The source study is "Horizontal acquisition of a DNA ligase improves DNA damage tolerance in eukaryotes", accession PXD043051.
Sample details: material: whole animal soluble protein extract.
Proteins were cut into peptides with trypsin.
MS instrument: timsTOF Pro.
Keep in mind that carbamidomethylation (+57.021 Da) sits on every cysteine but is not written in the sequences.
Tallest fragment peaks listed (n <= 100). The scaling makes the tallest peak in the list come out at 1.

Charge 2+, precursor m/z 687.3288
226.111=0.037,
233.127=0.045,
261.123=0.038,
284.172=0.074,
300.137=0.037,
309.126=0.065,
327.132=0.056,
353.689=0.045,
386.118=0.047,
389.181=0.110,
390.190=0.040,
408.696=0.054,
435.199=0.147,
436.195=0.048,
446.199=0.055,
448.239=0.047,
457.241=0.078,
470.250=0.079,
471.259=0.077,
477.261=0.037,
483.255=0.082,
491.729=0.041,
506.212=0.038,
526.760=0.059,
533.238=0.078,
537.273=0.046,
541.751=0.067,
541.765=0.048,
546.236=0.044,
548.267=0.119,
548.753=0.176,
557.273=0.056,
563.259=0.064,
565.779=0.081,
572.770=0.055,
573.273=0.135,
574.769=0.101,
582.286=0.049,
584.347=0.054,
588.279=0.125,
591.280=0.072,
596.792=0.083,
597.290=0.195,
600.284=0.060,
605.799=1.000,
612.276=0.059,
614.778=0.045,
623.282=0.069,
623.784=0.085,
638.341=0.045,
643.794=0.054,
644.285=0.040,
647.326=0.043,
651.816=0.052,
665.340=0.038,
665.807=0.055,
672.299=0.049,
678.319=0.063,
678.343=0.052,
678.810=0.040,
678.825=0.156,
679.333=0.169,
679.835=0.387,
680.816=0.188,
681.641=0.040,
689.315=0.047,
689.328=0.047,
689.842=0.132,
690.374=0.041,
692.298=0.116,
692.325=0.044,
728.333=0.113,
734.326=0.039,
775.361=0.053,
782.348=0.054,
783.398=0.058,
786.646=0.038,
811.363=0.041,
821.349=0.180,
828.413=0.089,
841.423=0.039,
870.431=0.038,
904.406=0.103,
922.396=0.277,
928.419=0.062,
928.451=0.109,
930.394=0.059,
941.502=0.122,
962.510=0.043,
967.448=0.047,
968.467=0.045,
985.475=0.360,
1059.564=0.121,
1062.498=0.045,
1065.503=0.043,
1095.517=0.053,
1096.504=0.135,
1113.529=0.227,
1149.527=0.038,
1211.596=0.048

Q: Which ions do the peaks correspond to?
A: y2+ (284.172), y3+ (470.250), y5+ (728.333), y6+ (841.423), y7+ (928.451), y8+ (985.475), y9+ (1113.529), y9++ (557.273), y10++ (605.799), b2+ (261.123), b3+ (389.181), b4+ (446.199), b5+ (533.238), b7+ (775.361), b8+ (904.406), y8-H2O+ (967.448), y9-H2O+ (1095.517), y9-NH3+ (1096.504), y9-H2O++ (548.267), y9-NH3++ (548.753), y10-H2O++ (596.792), y10-NH3++ (597.290), a2+ (233.127), prec-H2O++ (678.319), prec-NH3++ (678.810), internal PQGSI (483.255)

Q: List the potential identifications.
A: YPQGSIEEWHK
Confidence: 99%

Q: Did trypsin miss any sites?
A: It has none.